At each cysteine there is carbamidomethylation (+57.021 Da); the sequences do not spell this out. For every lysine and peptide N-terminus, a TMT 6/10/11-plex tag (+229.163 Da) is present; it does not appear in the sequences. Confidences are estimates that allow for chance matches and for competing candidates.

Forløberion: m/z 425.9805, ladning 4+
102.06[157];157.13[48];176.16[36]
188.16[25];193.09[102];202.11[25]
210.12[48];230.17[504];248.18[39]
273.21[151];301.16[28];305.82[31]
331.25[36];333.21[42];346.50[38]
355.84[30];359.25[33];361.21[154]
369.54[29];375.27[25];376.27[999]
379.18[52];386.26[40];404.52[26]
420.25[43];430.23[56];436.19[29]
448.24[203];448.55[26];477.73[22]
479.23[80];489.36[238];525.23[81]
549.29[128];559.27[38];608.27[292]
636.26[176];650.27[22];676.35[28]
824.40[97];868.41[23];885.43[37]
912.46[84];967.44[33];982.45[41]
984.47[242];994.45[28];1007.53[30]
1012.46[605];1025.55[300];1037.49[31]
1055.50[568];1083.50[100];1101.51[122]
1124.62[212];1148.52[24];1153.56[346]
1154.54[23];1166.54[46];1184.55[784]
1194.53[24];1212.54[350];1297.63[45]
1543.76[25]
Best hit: unidentified
Observed mass: 1699.893 Da

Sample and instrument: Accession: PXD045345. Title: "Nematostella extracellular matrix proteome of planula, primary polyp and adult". Sample organism: Nematostella vectensis. Sample conditions: material: decellularized mesoglea (extracellular matrix). Digest: trypsin. MS/MS acquired on Q Exactive.